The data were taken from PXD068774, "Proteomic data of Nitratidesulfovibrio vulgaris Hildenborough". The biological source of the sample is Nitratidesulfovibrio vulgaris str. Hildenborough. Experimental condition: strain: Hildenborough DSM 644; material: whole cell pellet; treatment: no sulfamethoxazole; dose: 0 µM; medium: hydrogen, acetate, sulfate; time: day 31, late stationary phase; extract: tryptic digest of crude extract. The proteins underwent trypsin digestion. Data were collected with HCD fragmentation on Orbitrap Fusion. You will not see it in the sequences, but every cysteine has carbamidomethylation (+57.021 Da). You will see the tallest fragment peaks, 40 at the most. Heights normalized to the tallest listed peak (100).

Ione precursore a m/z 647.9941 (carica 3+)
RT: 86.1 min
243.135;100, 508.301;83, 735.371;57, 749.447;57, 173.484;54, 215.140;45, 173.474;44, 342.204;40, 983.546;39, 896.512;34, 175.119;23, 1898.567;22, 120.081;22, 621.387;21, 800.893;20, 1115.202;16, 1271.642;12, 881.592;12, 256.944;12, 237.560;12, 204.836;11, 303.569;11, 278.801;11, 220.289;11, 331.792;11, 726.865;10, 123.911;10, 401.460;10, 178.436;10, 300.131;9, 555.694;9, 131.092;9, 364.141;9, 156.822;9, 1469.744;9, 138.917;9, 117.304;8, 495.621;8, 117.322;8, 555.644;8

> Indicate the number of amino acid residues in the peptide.
It has 17 residues.

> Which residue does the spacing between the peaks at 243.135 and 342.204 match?
Here the gap is 99.069, a match for valine (V) with its residue mass of 99.068.

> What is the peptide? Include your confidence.
IEVMPTCQSFGALPVHR
Conf.: confident

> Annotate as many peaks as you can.
120.081 = F immonium, 175.119 = y1+, 215.140 = a2+, 243.135 = b2+, 342.204 = b3+, 508.301 = y4+, 621.387 = y5+, 726.865 = y13-NH3++, 735.371 = y13++, 749.447 = y7+, 800.893 = y14++, 896.512 = y8+, 983.546 = y9+, 1271.642 = y11+, 1469.744 = y13+

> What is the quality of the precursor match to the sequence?
That is an error of +0.2 ppm, since the calculated m/z is 647.9940.

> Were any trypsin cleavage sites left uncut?
None were missed.

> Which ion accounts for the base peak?
m/z: 243.135 | Ion: b2+ | Description: the first 2 residues (IE), charge 1+